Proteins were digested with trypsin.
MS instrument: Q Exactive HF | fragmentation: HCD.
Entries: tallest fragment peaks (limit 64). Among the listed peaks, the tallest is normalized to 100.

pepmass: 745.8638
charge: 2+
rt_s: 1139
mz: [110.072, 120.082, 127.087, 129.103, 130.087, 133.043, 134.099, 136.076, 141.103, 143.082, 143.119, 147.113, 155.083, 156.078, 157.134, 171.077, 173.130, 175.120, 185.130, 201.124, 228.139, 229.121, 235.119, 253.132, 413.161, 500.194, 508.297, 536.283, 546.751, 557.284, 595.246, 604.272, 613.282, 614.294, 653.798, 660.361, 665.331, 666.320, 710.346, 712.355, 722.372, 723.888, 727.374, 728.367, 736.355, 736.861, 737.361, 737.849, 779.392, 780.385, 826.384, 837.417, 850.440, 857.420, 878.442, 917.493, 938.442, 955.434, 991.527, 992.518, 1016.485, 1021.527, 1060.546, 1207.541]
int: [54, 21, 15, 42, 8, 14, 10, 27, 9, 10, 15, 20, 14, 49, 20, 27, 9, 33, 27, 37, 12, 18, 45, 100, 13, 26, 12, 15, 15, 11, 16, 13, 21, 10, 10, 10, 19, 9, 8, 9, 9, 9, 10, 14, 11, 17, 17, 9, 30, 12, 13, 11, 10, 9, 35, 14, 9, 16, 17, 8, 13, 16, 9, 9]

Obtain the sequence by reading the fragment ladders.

Precursor m/z 745.8638 at 2+ works out to 1489.713 Da neutral mass.

Reading from the C-terminal end, the y series starts at water plus a proton (19.018):
y1 156.078: +137.060 = H
y2 253.132: +97.054 = P
y3 413.161: +160.029 = C(+57.02)
y4 500.194: +87.033 = S
y5 613.282: +113.088 = L/I
y6 712.355: +99.073 = V
y7 826.384: +114.029 = N
y8 955.434: +129.050 = E
The last y ion falls 535.29 short of MH+, which corresponds to unidentified residues

Stepping through the b ions from the N-terminus, beginning from a proton (1.007):
b2 185.130: +184.123 = possibly A + L/I
b(n) 536.283: +351.153 = unidentified residues
b(n) 665.331: +129.048 = E
b(n) 878.442: +213.111 = possibly G + R, or N + V
b(n) 991.527: +113.085 = L/I

Partial sequence: [gap 184.123][gap 351.153]ENVLSC[Carbamidomethyl]PH. I and L are not distinguished.

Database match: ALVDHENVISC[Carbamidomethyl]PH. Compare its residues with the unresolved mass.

184.123 Da is AL, whose residues add up to 184.121.
351.153 Da is VDH, whose residues add up to 351.154.
The peptide's calculated mass is 1489.698 Da.

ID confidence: 99%
Peak identities: 156.078 y1, 253.132 y2, 413.161 y3, 500.194 y4, 613.282 y5, 712.355 y6, 826.384 y7, 955.434 y8, 546.751 y9^2+, 1207.541 y10, 604.272 y10^2+, 653.798 y11^2+, 710.346 y12^2+, 185.130 b2, 536.283 b5, 665.331 b6, 878.442 b8, 991.527 b9, 235.119 y2-18, 1060.546 b10-18, 157.134 a2, 736.861 parent-18^2+, 737.361 parent-17^2+, 173.130 internal IS-28, 201.124 internal IS, 110.072 H immonium, 133.043 C(cam) immonium